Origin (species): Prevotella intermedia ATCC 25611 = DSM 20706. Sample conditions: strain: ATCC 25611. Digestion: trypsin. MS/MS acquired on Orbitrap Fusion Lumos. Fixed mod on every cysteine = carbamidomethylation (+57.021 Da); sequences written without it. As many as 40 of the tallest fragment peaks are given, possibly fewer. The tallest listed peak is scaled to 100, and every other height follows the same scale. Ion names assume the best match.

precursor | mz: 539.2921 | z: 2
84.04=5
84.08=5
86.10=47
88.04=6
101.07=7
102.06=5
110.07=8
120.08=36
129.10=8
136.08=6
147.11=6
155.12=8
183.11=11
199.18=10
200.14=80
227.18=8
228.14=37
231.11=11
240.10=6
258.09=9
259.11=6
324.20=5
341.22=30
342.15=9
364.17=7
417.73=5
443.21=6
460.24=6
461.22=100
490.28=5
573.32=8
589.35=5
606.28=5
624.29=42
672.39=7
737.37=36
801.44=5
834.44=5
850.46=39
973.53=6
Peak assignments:
y1 147.11
y3 364.17
y4 461.22
y4++ 231.11
y5 624.29
y6 737.37
y7 850.46
b2 228.14
b3 341.22
y1-H2O 129.10
y4-H2O 443.21
b3-NH3 324.20
a2 200.14
LL-CO internal 199.18
LL internal 227.18
PC internal 258.09
imm. K-NH3 84.08
imm. L/I 86.10
imm. Y 136.08
Possible identities:
1. NLLLYPCGK (0.99)
Mods: only the fixed ones
Formula: C49H80N12O13S
Precursor mass error: +0.7 ppm
Backbone bonds with an ion: 6 of 8
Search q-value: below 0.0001
Precursor neutral mass: 1076.570 Da